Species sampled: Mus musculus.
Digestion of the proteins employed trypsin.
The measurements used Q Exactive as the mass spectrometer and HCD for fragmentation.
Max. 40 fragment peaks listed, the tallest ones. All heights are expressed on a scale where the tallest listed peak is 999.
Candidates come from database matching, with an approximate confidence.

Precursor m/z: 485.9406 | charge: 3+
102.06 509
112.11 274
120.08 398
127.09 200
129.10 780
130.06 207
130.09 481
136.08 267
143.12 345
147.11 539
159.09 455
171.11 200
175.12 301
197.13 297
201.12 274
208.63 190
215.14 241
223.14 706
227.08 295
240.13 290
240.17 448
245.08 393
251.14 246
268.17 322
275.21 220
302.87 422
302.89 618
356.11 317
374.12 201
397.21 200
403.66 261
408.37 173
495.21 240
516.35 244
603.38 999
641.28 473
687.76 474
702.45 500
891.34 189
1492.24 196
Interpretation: [Delta:H(2)C(2)]-QLEDELVSLQKK
Reliability: strong
Modifications: an acetaldehyde adduct on the N-terminus
Monoisotopic mass: 1454.7981 Da
Explained intensity: 48%
Bonds covered: 8 of 11
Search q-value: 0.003
Source protein: Tropomyosin alpha-1 chain (Tpm1, P58771)
Ions assigned: 603.38 is y_5, 129.10 is y_1-H2O, 147.11 is y_1, 102.06 is immonium E, 702.45 is y_6, 130.09 is y_1-NH3, 641.28 is b_5, 240.17 is a_2, 268.17 is b_2, 356.11 is internal EDE-H2O, 251.14 is b_2-NH3, 516.35 is y_4, 495.21 is b_4-NH3, 275.21 is y_2, 374.12 is internal EDE, 397.21 is b_3, 127.09 is a_1